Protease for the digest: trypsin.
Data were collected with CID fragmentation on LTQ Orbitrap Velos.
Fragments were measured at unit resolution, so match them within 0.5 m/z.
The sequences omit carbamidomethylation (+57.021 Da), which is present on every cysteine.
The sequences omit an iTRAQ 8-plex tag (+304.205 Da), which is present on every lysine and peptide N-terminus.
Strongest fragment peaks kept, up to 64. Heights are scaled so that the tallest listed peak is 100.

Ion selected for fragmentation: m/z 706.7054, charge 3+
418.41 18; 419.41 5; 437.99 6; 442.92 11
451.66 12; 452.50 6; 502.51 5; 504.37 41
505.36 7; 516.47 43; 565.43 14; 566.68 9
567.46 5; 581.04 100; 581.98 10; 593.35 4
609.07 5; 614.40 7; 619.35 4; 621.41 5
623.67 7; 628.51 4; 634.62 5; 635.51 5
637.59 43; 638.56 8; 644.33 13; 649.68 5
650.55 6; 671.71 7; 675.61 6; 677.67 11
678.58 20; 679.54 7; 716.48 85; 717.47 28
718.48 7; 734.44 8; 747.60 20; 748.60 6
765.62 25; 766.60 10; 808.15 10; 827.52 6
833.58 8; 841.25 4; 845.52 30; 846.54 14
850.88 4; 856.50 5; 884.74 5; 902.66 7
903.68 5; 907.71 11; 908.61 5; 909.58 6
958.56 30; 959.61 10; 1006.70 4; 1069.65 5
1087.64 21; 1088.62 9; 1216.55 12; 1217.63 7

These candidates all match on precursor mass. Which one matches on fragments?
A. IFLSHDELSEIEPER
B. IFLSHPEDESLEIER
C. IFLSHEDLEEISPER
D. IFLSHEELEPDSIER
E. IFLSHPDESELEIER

The peptide is IFLSHEELEPDSIER (D).

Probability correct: 0.99
Labelled peaks:
* 418.41 = b1
* 419.41 = b1 isotope
* 504.37 = y4
* 505.36 = y4 isotope
* 516.47 = b6++
* 565.43 = b2
* 581.04 = b7++
* 609.07 = y10++
* 619.35 = y5
* 637.59 = b8++
* 650.55 = a3
* 677.67 = y11++
* 678.58 = b3
* 679.54 = b3 isotope
* 716.48 = y6
* 717.47 = y6 isotope
* 747.60 = b4-H2O
* 748.60 = b4-H2O isotope
* 765.62 = b4
* 766.60 = b4 isotope
* 808.15 = b11++
* 827.52 = y7-H2O
* 845.52 = y7
* 846.54 = y7 isotope
* 902.66 = b5
* 903.68 = b5 isotope
* 958.56 = y8
* 959.61 = y8 isotope
* 1069.65 = y9-H2O
* 1087.64 = y9
* 1088.62 = y9 isotope
* 1216.55 = y10
* 1217.63 = y10 isotope